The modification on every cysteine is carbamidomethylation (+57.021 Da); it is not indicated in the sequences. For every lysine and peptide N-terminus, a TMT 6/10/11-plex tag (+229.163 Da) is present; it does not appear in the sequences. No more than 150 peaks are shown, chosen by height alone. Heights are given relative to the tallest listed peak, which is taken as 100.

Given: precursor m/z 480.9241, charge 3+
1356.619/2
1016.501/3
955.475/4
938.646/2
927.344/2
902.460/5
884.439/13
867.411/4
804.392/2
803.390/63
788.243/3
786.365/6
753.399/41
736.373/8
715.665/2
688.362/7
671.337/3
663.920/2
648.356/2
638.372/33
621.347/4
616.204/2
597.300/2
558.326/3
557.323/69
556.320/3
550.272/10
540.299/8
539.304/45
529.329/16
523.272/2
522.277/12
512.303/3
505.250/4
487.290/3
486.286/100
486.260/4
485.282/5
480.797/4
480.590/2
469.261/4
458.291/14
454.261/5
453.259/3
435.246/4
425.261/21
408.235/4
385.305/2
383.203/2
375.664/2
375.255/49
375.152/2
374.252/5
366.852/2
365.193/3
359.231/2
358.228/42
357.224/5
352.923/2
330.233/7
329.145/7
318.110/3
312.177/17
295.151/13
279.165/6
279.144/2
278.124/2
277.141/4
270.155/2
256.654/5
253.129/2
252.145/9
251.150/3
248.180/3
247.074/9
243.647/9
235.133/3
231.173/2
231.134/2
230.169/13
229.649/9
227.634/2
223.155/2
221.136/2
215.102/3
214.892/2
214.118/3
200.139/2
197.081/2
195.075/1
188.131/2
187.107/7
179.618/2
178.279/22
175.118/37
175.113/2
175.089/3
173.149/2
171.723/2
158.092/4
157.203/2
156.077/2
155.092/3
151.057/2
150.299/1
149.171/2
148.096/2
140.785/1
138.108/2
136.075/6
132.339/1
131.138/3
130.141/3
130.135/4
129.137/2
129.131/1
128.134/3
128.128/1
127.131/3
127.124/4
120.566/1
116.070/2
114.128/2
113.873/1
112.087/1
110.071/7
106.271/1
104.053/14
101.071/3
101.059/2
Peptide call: QQAMDVNLHR 0.99
Elemental formula: C57[13C]4H102N19[15N]O18S
Monoisotopic mass: 1439.7506 Da
Precursor error: -0.1 ppm
Explained intensity: 73%
Bonds covered: 9 of 9
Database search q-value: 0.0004
Precursor neutral mass: 1439.750 Da
Specificity: one end was not made by the enzyme
Residues the ladder does not order: none
What each peak is:
imm(Q)	101.071
imm(M)	104.053
imm(H)	110.071
imm(R-NH3)	112.087
reporter	127.124
reporter	127.131
reporter	128.128
reporter	128.134
reporter	129.131
reporter	129.137
reporter	130.135
reporter	130.141
reporter	131.138
y1-NH3	158.092
y1	175.118
int(DV-CO)	187.107
int(VN)	214.118
int(DV)	215.102
int(LH-CO)	223.155
tag ion	230.169
tag ion+i	231.173
int(MD)	247.074
int(LH)	251.150
y4(2+)	270.155
y2-NH3	295.151
y2	312.177
int(AMD)	318.110
int(DVN)	329.145
a1	330.233
b1	358.228
b1+i	359.231
int(NLH)	365.193
y3-NH3	408.235
y3	425.261
a2	458.291
b2-NH3	469.261
b2	486.286
b2+i	487.290
y4-NH3	522.277
a3	529.329
y4	539.304
b3-NH3	540.299
b3	557.323
b3+i	558.326
y5-NH3	621.347
y5	638.372
b4-NH3	671.337
b4	688.362
y6-NH3	736.373
y6	753.399
b5-NH3	786.365
b5	803.390
b5+i	804.392
y7-NH3	867.411
y7	884.439
b6	902.460
y8	955.475
b7	1016.501

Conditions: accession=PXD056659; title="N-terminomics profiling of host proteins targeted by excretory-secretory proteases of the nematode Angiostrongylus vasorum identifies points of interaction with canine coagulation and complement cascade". The study's record names Canis lupus familiaris and Angiostrongylus vasorum. Experimental condition: material: serum; health: healthy; tmt channels: Angiostrongylus vasorum ESP-treated and PBS control, 5 dogs each; extract: post-polymer N-terminal peptides (TAILS). Protease for the digest: trypsin. The measurements used Orbitrap Fusion Lumos as the mass spectrometer and HCD for fragmentation.